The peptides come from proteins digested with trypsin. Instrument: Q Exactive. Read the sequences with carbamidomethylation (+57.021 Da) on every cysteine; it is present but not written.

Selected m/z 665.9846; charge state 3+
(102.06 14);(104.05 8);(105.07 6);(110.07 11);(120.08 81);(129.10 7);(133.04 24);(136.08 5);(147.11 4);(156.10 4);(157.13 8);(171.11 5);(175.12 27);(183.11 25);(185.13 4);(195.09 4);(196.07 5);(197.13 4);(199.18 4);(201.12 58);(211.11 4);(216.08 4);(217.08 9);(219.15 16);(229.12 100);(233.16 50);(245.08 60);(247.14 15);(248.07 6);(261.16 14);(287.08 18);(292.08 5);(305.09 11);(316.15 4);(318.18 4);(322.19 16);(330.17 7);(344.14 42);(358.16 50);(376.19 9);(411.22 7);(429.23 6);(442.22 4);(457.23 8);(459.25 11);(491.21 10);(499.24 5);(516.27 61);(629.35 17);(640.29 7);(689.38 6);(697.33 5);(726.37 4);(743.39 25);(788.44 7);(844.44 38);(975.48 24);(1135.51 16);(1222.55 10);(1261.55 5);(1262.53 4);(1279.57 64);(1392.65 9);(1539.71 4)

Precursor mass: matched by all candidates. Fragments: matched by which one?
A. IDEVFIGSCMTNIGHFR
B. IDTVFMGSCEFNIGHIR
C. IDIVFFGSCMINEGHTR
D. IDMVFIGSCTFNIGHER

Best fit: A

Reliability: confident
Peak annotations: y1 (175.12), y2 (322.19), y3 (459.25), y4 (516.27), y5 (629.35), y6 (743.39), y7 (844.44), y8 (975.48), y9 (1135.51), y10 (1222.55), y11 (1279.57), y11++ (640.29), y12 (1392.65), y13 (1539.71), b2 (229.12), b3 (358.16), b4 (457.23), y3-NH3 (442.22), y4-NH3 (499.24), y6-NH3 (726.37), y11-H2O (1261.55), y11-NH3 (1262.53), b2-H2O (211.11), a2 (201.12), a3 (330.17), a4 (429.23), internal IG (171.11), internal GH (195.09), internal DE-CO (217.08), internal VF-CO (219.15), internal FI-CO (233.16), internal DE (245.08), internal VF (247.14), internal SC (248.07), internal FI (261.16), internal GSC-H2O (287.08), internal CM (292.08), internal GSC (305.09), internal FIG (318.18), internal DEV (344.14), internal EVF (376.19), internal DEVF (491.21), immonium E (102.06), immonium M (104.05), immonium H (110.07), immonium F (120.08), immonium C(cam) (133.04)